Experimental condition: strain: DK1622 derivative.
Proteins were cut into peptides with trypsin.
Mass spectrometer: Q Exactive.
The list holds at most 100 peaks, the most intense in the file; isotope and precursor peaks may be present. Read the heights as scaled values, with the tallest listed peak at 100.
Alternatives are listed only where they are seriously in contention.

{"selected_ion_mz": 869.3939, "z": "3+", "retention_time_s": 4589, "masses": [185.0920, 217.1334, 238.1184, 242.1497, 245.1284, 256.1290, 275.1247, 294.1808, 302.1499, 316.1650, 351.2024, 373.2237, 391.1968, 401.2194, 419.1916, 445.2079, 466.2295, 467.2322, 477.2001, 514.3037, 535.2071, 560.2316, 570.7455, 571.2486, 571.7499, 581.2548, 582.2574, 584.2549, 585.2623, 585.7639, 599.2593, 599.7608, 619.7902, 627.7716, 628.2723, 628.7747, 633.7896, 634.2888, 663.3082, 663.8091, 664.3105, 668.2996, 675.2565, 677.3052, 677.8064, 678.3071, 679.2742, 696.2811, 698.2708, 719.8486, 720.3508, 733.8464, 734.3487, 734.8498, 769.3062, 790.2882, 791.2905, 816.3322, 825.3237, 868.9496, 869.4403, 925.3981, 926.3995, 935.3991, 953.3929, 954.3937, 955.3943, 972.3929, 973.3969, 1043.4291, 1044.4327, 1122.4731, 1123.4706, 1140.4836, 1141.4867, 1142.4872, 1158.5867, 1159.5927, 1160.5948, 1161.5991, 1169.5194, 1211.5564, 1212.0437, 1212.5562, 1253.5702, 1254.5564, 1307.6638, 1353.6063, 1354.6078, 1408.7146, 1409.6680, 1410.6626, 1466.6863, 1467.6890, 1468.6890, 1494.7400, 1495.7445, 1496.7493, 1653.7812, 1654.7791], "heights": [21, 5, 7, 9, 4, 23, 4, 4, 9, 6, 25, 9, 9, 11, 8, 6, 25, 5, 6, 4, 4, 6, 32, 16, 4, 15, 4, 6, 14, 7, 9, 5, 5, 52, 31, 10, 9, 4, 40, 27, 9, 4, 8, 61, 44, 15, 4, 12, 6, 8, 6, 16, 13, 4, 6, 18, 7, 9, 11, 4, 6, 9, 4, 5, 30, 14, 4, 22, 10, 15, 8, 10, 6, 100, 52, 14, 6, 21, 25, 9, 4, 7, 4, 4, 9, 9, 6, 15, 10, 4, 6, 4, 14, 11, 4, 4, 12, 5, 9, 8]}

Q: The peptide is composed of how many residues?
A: 23 amino acid residues.

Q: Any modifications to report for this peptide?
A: No, none to report.

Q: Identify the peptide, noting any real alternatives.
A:
#1 SPAYMEHHPFGVIPAFEDDDGFK	firm, 99%

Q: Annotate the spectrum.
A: b2 (185.09) | internal-PF-CO (217.13) | b3-H2O (238.12) | internal-PF (245.13) | b3 (256.13) | internal-HH (275.12) | y2 (294.18) | internal-PFG (302.15) | internal-PAF (316.17) | y3 (351.20) | a4 (391.20) | internal-PFGV (401.22) | b4 (419.19) | internal-PAFE (445.21) | y4 (466.23) | y4+i (467.23) | b8^2 (477.20) | internal-PFGVI (514.30) | internal-MEHH (535.21) | internal-PAFED (560.23) | y10^2 (570.75) | y10^2+i (571.25) | y10^2+2i (571.75) | y5 (581.25) | y5+i (582.26) | b10^2 (599.26) | b10^2+i (599.76) | b11^2 (627.77) | b11^2+i (628.27) | b11^2+2i (628.77) | b12-H2O^2 (668.30) | b12^2 (677.31) | b12^2+i (677.81) | b12^2+2i (678.31) | b6 (679.27) | y6 (696.28) | b13^2 (733.85) | b13^2+i (734.35) | b13^2+2i (734.85) | b7 (816.33) | y7 (825.32) | a8 (925.40) | a8+i (926.40) | b8 (953.39) | b8+i (954.39) | b8+2i (955.39) | y8 (972.39) | y8+i (973.40) | y9 (1043.43) | y9+i (1044.43) | y10-H2O (1122.47) | y10-H2O+i (1123.47) | y10 (1140.48) | y10+i (1141.49) | y10+2i (1142.49) | y21^2 (1211.56) | y11 (1253.57) | b12 (1353.61) | b12+i (1354.61) | y13 (1409.67) | y13+i (1410.66) | b13 (1466.69) | b13+i (1467.69) | b13+2i (1468.69) | y15 (1653.78) | y15+i (1654.78)

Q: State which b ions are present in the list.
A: b2, b3, b4, b6, b7, b8, b10, b11, b12 and b13.

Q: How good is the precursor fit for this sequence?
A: Calculated m/z 869.3934 implies an error of +0.6 ppm.

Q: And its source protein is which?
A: glutathione transferase (MXAN_1427, Q1DCD9), residues 40 to 62.

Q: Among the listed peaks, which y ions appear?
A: y2, y3, y4, y5, y6, y7, y8, y9, y10, y11, y13, y15 and y21.